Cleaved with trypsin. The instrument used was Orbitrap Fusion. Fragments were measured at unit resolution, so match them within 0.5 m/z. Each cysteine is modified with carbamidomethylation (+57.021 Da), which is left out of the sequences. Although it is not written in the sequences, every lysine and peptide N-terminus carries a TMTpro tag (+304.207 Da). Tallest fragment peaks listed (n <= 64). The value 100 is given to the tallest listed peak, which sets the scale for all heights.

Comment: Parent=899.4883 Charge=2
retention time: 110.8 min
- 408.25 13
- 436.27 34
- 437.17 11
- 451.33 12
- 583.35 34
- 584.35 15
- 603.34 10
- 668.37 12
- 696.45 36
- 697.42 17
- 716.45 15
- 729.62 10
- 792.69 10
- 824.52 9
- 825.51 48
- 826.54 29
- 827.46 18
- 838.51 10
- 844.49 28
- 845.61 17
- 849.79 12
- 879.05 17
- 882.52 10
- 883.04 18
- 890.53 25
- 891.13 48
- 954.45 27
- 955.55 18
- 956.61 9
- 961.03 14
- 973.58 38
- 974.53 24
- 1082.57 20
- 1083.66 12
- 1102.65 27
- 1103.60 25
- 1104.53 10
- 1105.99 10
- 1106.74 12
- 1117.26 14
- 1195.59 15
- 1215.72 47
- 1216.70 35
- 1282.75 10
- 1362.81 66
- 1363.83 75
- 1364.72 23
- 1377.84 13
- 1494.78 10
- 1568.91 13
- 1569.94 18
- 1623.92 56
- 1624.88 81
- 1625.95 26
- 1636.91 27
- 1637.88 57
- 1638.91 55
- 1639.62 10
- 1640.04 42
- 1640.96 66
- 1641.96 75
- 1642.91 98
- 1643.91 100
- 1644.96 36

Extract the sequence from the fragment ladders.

The 2+ precursor ion, m/z 899.4883, has neutral mass 1796.962 Da.

Start at 19.018 (water plus a proton) and follow the y series from the C-terminus:
y 603.34: +584.32 = an unread stretch
y 716.45: +113.11 = L/I
y 844.49: +128.04 = Q
y 973.58: +129.09 = E
y 1102.65: +129.07 = E
y 1215.72: +113.07 = L/I
y 1362.81: +147.09 = F
MH+ exceeds the last y ion by 435.16, corresponding to M with the terminal +304.21

In the b series, reading runs from the N-terminus and begins at a proton (1.007):
b1 436.27: +435.26 = M with the terminal +304.21
b2 583.35: +147.08 = F
b3 696.45: +113.10 = L/I
b4 825.51: +129.06 = E
b5 954.45: +128.94 = E
b6 1082.57: +128.12 = Q
b7 1195.59: +113.02 = L/I
b8 1282.75: +87.16 = S
b 1623.92: +341.17 = an unread stretch
Mass difference, last b ion to MH+ minus H2O: 156.04 = R

Result: MFLEEQLS[gap 341.17]R, incomplete where a mass is shown. L = Leu or Ile.

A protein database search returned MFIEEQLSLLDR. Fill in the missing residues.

LLD accounts for the 341.17 gap (calc. 341.195).
Whole peptide: calculated 1796.967 Da, measured 1796.962.

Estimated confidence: 99%
Explained peaks: [(408.25, "a(1)"), (436.27, "b(1)"), (437.17, "b(1) isotope"), (583.35, "b(2)"), (584.35, "b(2) isotope"), (603.34, "y(5)"), (668.37, "a(3)"), (696.45, "b(3)"), (697.42, "b(3) isotope"), (716.45, "y(6)"), (825.51, "b(4)"), (844.49, "y(7)"), (845.61, "y(7) isotope"), (890.53, "precursor-H2O++"), (954.45, "b(5)"), (973.58, "y(8)"), (974.53, "y(8) isotope"), (1082.57, "b(6)"), (1083.66, "b(6) isotope"), (1102.65, "y(9)"), (1195.59, "b(7)"), (1215.72, "y(10)"), (1216.70, "y(10) isotope"), (1282.75, "b(8)"), (1362.81, "y(11)"), (1377.84, "b(9)-H2O"), (1623.92, "b(11)")]